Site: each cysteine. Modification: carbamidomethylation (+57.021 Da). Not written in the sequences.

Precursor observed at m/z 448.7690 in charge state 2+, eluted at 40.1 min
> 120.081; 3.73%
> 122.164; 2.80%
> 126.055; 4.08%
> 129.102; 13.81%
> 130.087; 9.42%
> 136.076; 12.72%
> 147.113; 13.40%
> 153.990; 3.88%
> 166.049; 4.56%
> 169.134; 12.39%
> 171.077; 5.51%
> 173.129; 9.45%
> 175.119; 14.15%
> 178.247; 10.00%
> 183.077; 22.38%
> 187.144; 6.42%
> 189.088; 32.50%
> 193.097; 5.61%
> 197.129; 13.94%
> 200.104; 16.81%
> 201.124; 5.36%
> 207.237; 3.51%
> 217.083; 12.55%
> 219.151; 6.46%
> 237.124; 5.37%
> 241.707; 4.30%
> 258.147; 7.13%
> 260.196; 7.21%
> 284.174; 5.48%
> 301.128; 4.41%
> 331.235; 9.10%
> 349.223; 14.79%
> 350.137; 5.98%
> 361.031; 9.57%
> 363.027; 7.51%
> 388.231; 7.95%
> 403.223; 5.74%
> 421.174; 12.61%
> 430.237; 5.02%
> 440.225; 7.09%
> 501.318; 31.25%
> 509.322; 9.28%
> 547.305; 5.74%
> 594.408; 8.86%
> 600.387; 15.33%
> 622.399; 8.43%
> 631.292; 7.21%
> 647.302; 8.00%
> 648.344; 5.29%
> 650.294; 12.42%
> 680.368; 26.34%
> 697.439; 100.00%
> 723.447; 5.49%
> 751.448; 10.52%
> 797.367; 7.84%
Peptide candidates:
1. AQPVLVNR (confident, 99%)
Mods: none
Calculated monoisotopic mass: 895.5240 Da
Matched intensity: 36%
Bond coverage: 5 of 7
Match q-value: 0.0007
Taxon: Caenorhabditis elegans
Observed mass: 895.523 Da
Ions assigned: 175.119 is y1 | 388.231 is y3 | 501.318 is y4 | 600.387 is y5 | 697.439 is y6 | 349.223 is y6++ | 200.104 is b2 | 183.077 is b2-NH3

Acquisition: Origin (species): Caenorhabditis elegans. Sample conditions: material: whole body; genotype: wild type; treatment: Escherichia coli OP50 (control); time: 12 h post L4 (young adult); medium: peptone-free medium plates. enzyme=trypsin. Instrument: Orbitrap Fusion Lumos (fragmentation by HCD).